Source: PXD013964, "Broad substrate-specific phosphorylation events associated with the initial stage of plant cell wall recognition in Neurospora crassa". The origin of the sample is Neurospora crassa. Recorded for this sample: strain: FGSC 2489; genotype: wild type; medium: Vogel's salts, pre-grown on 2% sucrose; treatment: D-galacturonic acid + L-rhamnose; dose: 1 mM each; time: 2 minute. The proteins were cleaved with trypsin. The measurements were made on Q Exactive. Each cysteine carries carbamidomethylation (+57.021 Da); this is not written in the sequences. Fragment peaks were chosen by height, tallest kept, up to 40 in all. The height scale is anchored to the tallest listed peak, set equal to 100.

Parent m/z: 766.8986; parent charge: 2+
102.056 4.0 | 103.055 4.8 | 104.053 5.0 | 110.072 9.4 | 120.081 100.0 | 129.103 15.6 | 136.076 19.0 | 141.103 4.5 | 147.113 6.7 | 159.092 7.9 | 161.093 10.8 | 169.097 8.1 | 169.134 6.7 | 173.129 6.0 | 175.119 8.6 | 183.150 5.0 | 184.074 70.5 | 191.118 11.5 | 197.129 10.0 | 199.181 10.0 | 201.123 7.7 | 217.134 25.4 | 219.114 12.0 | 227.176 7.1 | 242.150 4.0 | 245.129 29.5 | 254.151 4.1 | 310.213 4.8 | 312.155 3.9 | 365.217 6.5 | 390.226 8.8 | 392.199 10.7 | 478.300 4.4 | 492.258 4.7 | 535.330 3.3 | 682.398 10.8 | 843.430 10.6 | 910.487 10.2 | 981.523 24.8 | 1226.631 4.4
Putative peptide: FPAPVLGPMAPFFAA, 80%
Annotated peaks: 161.093 (y2); 245.129 (b2); 682.398 (b7); 910.487 (b9); 981.523 (b10); 217.134 (a2); 141.103 (int(PA-CO)); 169.097 (int(PA)); 169.134 (int(PV-CO)); 191.118 (int(FA-CO)); 197.129 (int(PV)); 219.114 (int(FA)); 310.213 (int(PVL)); 365.217 (int(PAPV)); 392.199 (int(PFF)); 478.300 (int(PAPVL)); 104.053 (immonium M); 120.081 (immonium F)